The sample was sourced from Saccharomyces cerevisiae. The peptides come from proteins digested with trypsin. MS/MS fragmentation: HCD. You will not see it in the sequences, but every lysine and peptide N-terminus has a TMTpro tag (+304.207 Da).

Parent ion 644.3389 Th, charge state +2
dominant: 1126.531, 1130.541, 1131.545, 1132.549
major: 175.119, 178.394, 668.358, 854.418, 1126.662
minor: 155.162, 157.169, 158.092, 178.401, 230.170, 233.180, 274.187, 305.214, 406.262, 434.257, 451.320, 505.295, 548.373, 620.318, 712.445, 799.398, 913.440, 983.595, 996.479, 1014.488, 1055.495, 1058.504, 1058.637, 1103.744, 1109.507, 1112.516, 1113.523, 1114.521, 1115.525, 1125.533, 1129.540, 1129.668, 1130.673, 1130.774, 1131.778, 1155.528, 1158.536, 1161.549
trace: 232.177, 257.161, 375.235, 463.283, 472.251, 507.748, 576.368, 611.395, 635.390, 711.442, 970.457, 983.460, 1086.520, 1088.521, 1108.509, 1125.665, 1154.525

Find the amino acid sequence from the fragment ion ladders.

At charge 2+, a precursor m/z of 644.3389 gives a neutral mass of 1286.663 Da.

The y ions, taken from the C-terminus, build up from water plus a proton (19.018):
y1 175.119: +156.101 = R
y2 274.187: +99.068 = V
y3 375.235: +101.048 = T
y5 620.318: +245.083 = a gap that could be M + N
y7 854.418: +234.100 = a gap that could be A + Y, or F + S, or H + P
Last y ion to MH+: 433.25 = E with the terminal +304.21

The b series is read from the N-terminus and starts from a proton (1.007):
b1 434.257: +433.250 = E with the terminal +304.21
b2 505.295: +71.038 = A
b3 668.358: +163.063 = Y
b4 799.398: +131.040 = M
b5 913.440: +114.042 = N
b6 1014.488: +101.048 = T
What is left from the last b ion to MH+ less water: 255.17 = a gap that could be R + V

Peptide match EAYMNTVR; calc. mass 1286.661 Da.

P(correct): 99%
Identified fragments: y7 854.418, y1 175.119, b3 668.358, b4 799.398, whole tag 305.214, b2 505.295, b5 913.440, b1 434.257, b6 1014.488, b6-H2O 996.479, y2 274.187, y5 620.318, y1-NH3 158.092, a1 406.262, y2-NH3 257.161, y4-NH3 472.251, y3 375.235